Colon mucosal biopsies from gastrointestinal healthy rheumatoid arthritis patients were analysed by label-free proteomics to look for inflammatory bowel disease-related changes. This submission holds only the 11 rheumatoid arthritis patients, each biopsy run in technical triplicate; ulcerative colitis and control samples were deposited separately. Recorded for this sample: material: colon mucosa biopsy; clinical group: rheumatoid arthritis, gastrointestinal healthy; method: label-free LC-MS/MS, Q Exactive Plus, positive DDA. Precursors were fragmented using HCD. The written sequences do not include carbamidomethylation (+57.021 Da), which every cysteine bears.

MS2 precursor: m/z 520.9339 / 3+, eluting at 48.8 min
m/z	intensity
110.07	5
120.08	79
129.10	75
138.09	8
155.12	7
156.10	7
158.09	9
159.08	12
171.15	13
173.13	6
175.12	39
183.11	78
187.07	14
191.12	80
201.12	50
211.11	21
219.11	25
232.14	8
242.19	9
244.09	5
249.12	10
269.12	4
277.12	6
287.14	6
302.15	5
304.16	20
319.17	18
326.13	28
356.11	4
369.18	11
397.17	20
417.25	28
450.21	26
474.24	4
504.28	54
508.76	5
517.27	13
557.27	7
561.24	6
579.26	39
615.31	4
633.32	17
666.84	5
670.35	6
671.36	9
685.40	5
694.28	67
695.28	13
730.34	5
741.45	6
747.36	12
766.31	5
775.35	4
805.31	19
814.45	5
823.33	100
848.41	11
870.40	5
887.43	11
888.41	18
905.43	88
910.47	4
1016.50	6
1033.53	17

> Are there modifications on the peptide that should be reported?
No reportable modification.

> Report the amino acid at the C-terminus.
That is arginine (R).

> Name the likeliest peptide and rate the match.
EVDALKGTNESLER
Assignment confidence: 0.99

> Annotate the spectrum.
175.12: y1, 304.16: y2, 417.25: y3, 504.28: y4, 633.32: y5, 747.36: y6, 848.41: y7, 905.43: y8, 1033.53: y9, 517.27: y9²⁺, 666.84: y12²⁺, 158.09: y1-NH3, 287.14: y2-NH3, 615.31: y5-H2O, 730.34: y6-NH3, 887.43: y8-H2O, 888.41: y8-NH3, 1016.50: y9-NH3, 508.76: y9-NH3²⁺, 211.11: b2-H2O, 326.13: b3-H2O, 397.17: b4-H2O, 910.47: b9-H2O, 201.12: a2

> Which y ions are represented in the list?
y1, y2, y3, y4, y5, y6, y7, y8, y9 and y12.